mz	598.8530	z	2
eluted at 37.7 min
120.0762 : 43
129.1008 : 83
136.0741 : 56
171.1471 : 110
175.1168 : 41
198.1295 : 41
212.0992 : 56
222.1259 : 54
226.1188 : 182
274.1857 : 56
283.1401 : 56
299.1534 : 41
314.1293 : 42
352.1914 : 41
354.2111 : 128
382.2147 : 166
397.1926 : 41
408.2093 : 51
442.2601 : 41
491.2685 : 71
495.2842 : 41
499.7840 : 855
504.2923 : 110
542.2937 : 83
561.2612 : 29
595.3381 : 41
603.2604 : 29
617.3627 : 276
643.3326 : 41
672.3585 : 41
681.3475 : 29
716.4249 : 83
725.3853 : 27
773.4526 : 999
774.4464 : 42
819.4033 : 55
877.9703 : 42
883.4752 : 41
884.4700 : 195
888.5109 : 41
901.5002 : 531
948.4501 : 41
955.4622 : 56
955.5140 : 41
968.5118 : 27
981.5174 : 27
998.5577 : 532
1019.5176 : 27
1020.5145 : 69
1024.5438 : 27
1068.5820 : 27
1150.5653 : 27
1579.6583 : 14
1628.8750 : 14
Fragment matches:
| m/z | ion |
|---|---|
| 773.4526 | y7 |
| 499.7840 | y9++ |
| 998.5577 | y9 |
| 901.5002 | y8 |
| 617.3627 | y5 |
| 884.4700 | y8-NH3 |
| 226.1188 | internal-PQ |
| 171.1471 | a2 |
| 716.4249 | y6 |
| 491.2685 | y9-NH3++ |
| 274.1857 | y2 |
| 283.1401 | internal-PQG |
| 175.1168 | y1 |
| 442.2601 | y8-H2O++ |
| 981.5174 | y9-NH3 |
Suggested sequence: VVPQGVLTEVR, probability 99%
Formula: C53H93N15O16; Precursor mass error: -0.9 ppm; Share of listed intensity explained: 68%; Bond coverage: 7 of 10; Residues the ladder does not order: L7-E9

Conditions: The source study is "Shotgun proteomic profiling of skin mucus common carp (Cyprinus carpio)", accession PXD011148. The sample originates from Cyprinus carpio. Mucus solubilized in urea/thiourea/CHAPS lysis buffer, sonicated; 1D SDS-PAGE, silver staining, in-gel trypsin digestion; nano-LC on a 25 cm PepMap C18 column, TripleTOF 5600+ with IDA library runs and SWATH quantification. The sample: material: skin mucus; treatment: Ichthyophthirius multifiliis exposure by cohabitation; time: 1 day post-exposure; group: exposed 1 day. Digest: trypsin. These spectra were measured on TripleTOF 5600.